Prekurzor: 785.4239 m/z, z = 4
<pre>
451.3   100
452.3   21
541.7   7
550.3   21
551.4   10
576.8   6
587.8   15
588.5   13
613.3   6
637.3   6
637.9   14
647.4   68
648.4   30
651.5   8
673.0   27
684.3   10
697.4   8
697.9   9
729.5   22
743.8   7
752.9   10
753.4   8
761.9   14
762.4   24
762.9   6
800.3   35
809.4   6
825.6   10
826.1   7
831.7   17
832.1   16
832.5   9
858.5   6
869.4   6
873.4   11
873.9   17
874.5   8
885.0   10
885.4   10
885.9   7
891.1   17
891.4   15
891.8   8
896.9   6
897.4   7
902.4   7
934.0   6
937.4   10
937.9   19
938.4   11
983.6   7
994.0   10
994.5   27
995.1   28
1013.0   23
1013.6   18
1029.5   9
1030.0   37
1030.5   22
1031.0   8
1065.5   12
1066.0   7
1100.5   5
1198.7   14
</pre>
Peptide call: (+304.21)-DGGLPPDFAVETLEGALAATEETVK(+304.21), probability 90%
PTMs: a TMTpro tag on the N-terminus and a TMTpro tag on K25; Calculated monoisotopic mass: 3137.6629 Da; Error: +1.1 ppm; Cleavages seen: 10 of 24; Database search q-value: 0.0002; Taxon: Streptomyces formicae; Precursor neutral mass: 3137.666 Da
Annotation: 451.3 (y1), 452.3 (y1 M+1), 550.3 (y2), 551.4 (y2 M+1), 576.8 (y8++), 647.4 (b4), 648.4 (b4 M+1), 651.5 (y3), 697.4 (y11++), 761.9 (y12++), 800.3 (b13-H2O++), 873.9 (b14++), 891.4 (y5-H2O), 937.4 (b16++), 938.4 (b7-H2O), 994.0 (b17++), 1030.0 (b18++), 1065.5 (b19++)

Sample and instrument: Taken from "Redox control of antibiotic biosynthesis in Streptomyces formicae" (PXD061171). The sample analysed here came from Streptomyces formicae. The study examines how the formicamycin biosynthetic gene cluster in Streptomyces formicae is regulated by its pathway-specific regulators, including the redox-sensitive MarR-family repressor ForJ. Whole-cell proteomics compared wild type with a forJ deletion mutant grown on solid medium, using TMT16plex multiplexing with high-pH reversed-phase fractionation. Sample conditions: material: whole-cell biomass; medium: SFM agar; time: 5 days growth. Digestion protease: trypsin. Mass spectrometer: Orbitrap Eclipse. Fragmentation method: CID. Fragment masses are of low resolution, good to about 0.5 m/z.